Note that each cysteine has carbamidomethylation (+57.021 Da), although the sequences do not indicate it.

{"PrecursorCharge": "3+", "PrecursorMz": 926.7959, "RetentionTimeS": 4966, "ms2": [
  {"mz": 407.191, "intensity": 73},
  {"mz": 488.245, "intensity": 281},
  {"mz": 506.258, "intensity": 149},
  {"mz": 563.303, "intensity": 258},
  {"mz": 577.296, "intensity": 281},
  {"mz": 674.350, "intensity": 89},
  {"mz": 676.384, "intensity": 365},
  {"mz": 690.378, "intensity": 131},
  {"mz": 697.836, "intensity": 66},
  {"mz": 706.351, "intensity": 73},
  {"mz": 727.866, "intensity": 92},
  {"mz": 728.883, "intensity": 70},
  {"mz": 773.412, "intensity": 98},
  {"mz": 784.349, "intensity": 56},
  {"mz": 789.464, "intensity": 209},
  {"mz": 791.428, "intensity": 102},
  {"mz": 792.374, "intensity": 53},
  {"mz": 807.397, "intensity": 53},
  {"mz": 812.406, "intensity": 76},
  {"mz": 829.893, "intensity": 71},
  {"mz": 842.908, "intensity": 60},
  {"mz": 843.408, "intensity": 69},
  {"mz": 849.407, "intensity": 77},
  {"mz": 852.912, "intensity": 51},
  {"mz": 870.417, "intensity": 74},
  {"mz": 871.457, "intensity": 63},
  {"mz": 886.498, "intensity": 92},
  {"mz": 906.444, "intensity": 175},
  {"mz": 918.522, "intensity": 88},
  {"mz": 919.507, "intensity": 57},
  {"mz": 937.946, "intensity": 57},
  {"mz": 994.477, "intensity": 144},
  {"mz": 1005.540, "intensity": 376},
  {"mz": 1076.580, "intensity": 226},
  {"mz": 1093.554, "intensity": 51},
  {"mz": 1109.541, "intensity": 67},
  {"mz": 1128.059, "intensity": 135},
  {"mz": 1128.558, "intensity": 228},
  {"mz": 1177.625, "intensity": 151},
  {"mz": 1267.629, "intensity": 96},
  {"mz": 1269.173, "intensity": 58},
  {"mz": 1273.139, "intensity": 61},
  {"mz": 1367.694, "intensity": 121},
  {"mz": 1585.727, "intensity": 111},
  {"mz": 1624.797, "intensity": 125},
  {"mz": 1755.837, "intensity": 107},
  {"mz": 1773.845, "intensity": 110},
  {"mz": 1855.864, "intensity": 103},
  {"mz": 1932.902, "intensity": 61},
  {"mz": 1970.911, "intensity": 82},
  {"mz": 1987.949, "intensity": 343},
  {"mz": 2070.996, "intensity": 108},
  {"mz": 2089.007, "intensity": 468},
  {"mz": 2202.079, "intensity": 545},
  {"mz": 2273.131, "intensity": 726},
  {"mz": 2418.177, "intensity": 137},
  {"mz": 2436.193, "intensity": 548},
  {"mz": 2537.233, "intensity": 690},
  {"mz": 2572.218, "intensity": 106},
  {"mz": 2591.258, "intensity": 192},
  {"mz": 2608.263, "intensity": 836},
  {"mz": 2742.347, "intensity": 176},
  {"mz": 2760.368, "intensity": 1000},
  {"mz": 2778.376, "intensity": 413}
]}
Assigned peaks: {"563.30": "y5", "676.38": "y6", "789.46": "y7", "918.52": "y8", "1005.54": "y9", "1076.58": "y10", "1177.63": "y11", "706.35": "y13++", "937.95": "y17++", "1987.95": "y18", "994.48": "y18++", "2089.01": "y19", "2202.08": "y20", "2273.13": "y21", "2436.19": "y22", "2537.23": "y23", "2608.26": "y24", "506.26": "b5", "577.30": "b6", "690.38": "b7", "791.43": "b8", "1367.69": "b13", "727.87": "b14++", "1773.85": "b17", "674.35": "y13-CH4SO++", "697.84": "y13-NH3++", "1970.91": "y18-NH3", "2071.00": "y19-H2O", "1128.06": "y21-H2O++", "1128.56": "y21-NH3++", "2418.18": "y22-H2O", "2591.26": "y24-NH3", "488.25": "b5-H2O", "773.41": "b8-H2O", "886.50": "b9-H2O", "792.37": "b15-H2O++", "842.91": "b16-H2O++", "1755.84": "b17-H2O", "2778.38": "precursor", "407.19": "int. ATYA", "843.41": "b16-H2O++ iso1"}
Ranking:
1) AVATYALTLHDPNSM[Oxidation]TASELLSSLEK | near certain
Modifications: oxidation on M15; Calculated monoisotopic mass: 2777.3793 Da; Error: -4.8 ppm; Intensity explained: 77%; Protein: Complement component 5 (c5, A0A8C9XJE4); Residues whose order the peaks leave open: A1-V2, H10-N13, S22-K26

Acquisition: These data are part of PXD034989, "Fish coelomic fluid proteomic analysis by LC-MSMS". Digestion: trypsin. The data come from timsTOF Pro.